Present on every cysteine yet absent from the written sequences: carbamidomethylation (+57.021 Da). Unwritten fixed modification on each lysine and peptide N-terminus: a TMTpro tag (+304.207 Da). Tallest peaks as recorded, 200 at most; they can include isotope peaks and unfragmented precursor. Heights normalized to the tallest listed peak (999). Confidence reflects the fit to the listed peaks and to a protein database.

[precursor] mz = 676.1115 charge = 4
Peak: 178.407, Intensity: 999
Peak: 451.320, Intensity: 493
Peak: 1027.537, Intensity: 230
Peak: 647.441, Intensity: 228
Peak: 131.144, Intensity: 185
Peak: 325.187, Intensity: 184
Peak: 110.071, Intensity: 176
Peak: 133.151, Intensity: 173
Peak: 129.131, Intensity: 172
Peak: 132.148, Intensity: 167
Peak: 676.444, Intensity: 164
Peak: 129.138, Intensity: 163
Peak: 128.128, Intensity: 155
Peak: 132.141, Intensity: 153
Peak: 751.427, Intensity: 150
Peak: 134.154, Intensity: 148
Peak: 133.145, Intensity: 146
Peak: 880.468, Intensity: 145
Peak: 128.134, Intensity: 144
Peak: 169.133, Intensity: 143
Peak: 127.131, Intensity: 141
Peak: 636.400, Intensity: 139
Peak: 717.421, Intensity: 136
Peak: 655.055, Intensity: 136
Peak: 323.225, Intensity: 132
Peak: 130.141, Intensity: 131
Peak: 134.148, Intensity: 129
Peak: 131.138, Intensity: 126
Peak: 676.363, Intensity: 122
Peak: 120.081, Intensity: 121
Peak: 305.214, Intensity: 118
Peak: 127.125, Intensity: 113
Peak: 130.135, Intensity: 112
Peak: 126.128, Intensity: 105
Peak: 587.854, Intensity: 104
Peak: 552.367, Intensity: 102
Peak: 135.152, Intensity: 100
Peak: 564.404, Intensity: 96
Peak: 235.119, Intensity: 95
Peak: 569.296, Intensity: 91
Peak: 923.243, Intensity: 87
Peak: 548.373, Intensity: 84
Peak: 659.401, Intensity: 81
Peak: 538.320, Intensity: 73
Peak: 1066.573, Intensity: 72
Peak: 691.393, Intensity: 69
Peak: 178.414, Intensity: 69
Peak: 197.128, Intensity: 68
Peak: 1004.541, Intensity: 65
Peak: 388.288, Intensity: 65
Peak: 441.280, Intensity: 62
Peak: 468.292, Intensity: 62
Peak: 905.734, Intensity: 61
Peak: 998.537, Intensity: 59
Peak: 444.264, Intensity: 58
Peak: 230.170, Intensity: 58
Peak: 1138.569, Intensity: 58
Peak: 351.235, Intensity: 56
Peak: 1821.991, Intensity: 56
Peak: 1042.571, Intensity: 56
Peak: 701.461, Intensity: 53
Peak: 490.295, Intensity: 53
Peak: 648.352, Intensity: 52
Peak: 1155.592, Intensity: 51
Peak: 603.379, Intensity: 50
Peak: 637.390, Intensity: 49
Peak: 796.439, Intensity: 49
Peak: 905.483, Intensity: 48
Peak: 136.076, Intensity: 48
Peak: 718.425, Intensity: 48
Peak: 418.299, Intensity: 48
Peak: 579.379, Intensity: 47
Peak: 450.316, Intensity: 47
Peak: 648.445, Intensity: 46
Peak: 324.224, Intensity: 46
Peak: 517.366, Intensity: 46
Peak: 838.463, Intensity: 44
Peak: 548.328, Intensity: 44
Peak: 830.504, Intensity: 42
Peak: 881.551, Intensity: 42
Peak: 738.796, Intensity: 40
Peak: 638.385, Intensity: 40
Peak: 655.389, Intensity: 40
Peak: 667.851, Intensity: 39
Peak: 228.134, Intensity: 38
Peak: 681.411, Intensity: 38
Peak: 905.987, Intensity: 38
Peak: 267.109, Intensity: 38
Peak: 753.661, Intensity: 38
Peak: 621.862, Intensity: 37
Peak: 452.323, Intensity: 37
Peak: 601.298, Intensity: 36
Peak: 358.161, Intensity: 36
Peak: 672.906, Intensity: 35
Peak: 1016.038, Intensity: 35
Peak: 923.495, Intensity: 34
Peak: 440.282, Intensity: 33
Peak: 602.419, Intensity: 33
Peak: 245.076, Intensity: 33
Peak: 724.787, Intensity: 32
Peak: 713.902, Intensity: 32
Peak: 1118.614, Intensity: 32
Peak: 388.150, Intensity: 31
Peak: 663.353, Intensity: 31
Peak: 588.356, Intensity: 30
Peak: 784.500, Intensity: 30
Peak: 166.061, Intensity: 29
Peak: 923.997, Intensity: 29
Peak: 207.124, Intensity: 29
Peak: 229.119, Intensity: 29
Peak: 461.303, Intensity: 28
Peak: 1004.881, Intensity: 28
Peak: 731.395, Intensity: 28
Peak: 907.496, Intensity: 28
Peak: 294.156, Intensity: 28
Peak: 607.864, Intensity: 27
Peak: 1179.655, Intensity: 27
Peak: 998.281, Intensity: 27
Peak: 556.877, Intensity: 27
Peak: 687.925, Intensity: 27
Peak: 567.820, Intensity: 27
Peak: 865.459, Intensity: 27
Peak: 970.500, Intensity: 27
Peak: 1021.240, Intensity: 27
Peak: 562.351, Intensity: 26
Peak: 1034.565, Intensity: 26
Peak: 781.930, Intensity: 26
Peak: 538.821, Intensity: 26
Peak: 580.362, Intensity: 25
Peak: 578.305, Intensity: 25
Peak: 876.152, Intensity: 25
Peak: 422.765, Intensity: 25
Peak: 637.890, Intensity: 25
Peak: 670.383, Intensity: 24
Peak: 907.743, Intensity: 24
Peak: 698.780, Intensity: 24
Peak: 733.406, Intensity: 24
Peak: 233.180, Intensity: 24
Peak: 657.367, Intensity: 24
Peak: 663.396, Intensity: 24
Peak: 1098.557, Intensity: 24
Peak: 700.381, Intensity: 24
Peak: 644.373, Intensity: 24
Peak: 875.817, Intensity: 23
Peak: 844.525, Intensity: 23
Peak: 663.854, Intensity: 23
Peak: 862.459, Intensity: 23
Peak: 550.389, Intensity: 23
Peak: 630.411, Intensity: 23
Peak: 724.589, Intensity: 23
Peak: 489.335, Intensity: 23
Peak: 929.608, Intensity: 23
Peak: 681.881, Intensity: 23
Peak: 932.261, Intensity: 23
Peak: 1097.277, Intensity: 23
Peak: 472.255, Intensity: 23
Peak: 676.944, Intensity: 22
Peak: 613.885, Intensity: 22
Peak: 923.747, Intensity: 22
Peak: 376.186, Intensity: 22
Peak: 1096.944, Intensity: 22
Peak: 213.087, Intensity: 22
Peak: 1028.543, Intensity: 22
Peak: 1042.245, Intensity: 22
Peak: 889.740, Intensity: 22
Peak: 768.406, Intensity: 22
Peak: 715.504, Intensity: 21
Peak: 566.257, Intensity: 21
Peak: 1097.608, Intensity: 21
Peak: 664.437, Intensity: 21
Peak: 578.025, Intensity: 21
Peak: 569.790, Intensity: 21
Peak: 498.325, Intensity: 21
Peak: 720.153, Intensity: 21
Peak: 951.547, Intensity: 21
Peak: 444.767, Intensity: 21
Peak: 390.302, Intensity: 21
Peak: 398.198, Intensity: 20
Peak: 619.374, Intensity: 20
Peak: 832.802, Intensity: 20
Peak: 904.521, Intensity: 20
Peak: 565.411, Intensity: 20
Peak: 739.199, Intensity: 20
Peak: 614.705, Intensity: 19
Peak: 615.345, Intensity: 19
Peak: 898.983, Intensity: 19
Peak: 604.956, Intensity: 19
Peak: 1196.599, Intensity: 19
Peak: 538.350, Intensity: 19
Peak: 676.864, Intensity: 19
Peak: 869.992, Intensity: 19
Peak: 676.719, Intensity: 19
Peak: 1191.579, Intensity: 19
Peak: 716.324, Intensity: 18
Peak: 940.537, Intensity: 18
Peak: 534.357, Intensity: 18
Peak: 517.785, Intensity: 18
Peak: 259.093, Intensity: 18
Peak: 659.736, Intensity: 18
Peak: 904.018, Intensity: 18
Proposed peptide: NALNIGM(ox)VEEVLQSSDETK
Reliability: 90%
Close rivals: none found
Elemental formula: C102[13C]14H195N25[15N]4O41S; Mass error: +1.2 ppm; Backbone bonds with an ion: 11 of 18; Source protein: Ethylmalonyl-CoA decarboxylase (ECHDC1, Q9NTX5); Organism: Homo sapiens
Fragment assignments:
m/z 451.32: y1
m/z 131.14: tag reporter
m/z 133.15: tag reporter
m/z 129.13: tag reporter
m/z 132.15: tag reporter
m/z 129.14: tag reporter
m/z 128.13: tag reporter
m/z 132.14: tag reporter
m/z 134.15: tag reporter
m/z 133.15: tag reporter
m/z 128.13: tag reporter
m/z 127.13: tag reporter
m/z 717.42: b4
m/z 130.14: tag reporter
m/z 134.15: tag reporter
m/z 131.14: tag reporter
m/z 305.21: cleaved tag
m/z 127.13: tag reporter
m/z 130.14: tag reporter
m/z 126.13: tag reporter
m/z 552.37: y2
m/z 135.15: tag reporter
m/z 490.30: b2
m/z 603.38: b3
m/z 796.44: y4
m/z 718.43: b4 iso1
m/z 830.50: b5
m/z 681.41: y3
m/z 452.32: y1 iso1
m/z 865.46: y5-H2O
m/z 970.50: y6
m/z 1034.57: b7
m/z 663.40: y3-H2O
m/z 1098.56: y7
m/z 534.36: y2-H2O

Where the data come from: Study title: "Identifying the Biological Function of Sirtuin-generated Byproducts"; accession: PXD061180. Organism(s): Homo sapiens. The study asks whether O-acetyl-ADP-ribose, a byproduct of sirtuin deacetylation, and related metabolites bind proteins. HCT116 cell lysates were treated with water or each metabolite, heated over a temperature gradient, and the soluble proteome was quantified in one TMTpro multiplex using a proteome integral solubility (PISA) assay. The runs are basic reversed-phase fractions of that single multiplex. Recorded for this sample: strain: HCT116; material: cell lysate; extract: soluble fraction after 48-58 °C heat gradient; multiplexed treatments: water control, O-acetyl-ADP-ribose, ADP-ribose, nicotinamide, NAD, AMP (1 mM each). The enzyme used for digestion was trypsin. For these measurements the instrument was Orbitrap Fusion Lumos and fragmentation was done by HCD.